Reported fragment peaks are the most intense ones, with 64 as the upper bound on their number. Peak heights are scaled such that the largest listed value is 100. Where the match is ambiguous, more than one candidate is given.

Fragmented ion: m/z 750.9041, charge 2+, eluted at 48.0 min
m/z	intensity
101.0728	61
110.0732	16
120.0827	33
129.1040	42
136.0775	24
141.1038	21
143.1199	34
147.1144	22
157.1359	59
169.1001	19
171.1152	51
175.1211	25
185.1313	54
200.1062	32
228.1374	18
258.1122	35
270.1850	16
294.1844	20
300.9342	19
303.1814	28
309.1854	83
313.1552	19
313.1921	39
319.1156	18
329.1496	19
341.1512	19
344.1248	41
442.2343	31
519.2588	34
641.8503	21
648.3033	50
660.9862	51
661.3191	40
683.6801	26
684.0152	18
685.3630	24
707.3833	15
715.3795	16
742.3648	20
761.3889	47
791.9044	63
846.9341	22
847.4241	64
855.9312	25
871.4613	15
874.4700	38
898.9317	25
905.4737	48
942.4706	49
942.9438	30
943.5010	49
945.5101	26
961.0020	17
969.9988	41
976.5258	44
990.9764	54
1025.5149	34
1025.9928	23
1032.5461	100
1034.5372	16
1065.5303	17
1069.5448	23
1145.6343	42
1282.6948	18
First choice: APENLSAAEMIQVK (85%); or another sequence or form (15%)
Theoretical neutral mass: 1499.7654 Da | Precursor error: +18.8 ppm | Backbone bonds with an ion: 4 of 13 | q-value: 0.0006 | Protein: Ribosomal RNA large subunit methyltransferase H (rlmH, A0A1D2LF38) | Measured neutral mass: 1499.794 Da | Order not fixed by the main ion series: E3-L5, S6-V13
Peak annotations: y1-18 (129.1040); a2 (141.1038); y1 (147.1144); b2 (169.1001); y13(2+) (715.3795); parent-17(2+) (742.3648); y8-18 (871.4613); y9 (976.5258)

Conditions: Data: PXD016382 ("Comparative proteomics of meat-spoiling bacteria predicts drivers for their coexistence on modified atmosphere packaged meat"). Sample conditions: material: bacterial cells; medium: meat simulation medium; time: exponential growth phase. Proteins were digested with trypsin. Spectra from Q Exactive HF-X, fragmentation method HCD.